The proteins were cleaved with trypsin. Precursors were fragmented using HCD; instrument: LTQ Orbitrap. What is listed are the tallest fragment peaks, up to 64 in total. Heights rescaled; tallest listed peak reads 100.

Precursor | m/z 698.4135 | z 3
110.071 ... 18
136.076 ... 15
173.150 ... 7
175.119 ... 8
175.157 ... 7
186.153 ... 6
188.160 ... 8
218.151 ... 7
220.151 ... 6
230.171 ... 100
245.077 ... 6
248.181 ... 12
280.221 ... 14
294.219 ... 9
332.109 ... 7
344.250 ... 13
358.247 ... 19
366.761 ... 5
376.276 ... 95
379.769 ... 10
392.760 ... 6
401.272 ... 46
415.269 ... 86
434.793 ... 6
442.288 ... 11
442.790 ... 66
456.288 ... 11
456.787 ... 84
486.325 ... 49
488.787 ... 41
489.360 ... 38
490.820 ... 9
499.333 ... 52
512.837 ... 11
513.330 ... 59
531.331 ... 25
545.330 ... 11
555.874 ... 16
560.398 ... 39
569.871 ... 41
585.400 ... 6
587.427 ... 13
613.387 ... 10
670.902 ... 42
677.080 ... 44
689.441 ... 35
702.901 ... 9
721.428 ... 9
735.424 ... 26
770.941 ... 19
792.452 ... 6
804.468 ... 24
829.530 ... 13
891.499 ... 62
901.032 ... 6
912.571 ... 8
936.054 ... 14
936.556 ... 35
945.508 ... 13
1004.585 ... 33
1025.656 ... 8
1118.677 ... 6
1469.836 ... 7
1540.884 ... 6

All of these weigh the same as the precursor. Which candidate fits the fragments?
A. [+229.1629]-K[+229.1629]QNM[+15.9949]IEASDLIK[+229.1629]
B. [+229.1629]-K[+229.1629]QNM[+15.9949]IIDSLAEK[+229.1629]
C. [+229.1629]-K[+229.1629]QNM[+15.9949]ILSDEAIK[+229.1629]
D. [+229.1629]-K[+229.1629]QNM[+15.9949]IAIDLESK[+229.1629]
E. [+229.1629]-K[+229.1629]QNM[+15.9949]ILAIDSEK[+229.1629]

C, sequence [+229.1629]-K[+229.1629]QNM[+15.9949]ILSDEAIK[+229.1629].

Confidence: high, 99%
What each peak is: whole tag = 230.171; y1 = 376.276; b3^2+ = 415.269; y6 = 891.499; prec-CH4SO^3+ = 677.080; b4^2+ = 488.787; y3 = 560.398; y2 = 489.360; y4 = 689.441; y7 = 1004.585; y5 = 804.468; b2^2+ = 358.247; b1 = 587.427; b3 = 829.530; b5^2+ = 545.330; b1^2+ = 294.219; b8^2+ = 702.901; b5-CH4SO = 1025.656; b4-CH4SO = 912.571; b9-CH4SO = 1469.836; int(SDE) = 332.109; b10-CH4SO = 1540.884